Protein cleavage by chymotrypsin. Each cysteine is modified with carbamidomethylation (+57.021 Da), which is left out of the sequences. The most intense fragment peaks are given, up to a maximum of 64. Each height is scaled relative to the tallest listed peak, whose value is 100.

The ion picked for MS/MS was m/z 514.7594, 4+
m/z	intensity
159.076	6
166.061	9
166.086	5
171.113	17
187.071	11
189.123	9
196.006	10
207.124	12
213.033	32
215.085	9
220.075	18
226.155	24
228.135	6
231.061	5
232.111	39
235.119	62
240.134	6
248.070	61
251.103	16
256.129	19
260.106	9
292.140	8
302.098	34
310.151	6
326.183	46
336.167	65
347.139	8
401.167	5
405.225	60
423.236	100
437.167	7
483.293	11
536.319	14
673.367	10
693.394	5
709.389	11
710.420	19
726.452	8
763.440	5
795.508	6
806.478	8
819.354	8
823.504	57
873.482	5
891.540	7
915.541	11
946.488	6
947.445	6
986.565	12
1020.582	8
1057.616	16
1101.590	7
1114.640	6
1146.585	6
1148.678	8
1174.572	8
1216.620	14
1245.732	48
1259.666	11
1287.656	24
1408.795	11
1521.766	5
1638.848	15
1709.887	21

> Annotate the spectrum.
189.123 y2+, 326.183 y3+, 423.236 y4+, 536.319 y5+, 763.440 y7+, 891.540 y8+, 1020.582 y9+, 1148.678 y10+, 1245.732 y11+, 1408.795 y12+, 1638.848 y14+, 1709.887 y15+, 248.070 b2+, 347.139 b3+, 171.113 y2-H2O+, 405.225 y4-H2O+, 220.075 a2+, 292.140 internal-PHG, 302.098 internal-ADD, 401.167 internal-VADD, 483.293 internal-PKEK, 710.420 internal-PKEKNL

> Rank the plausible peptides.
1. SCVADDYPKEKNLIPHGL (confident, 99%)

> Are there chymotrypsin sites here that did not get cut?
1 (after L13).

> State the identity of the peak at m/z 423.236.
m/z 423.236 is labelled y4+, which refers to the last 4 residues (PHGL), charge 1+.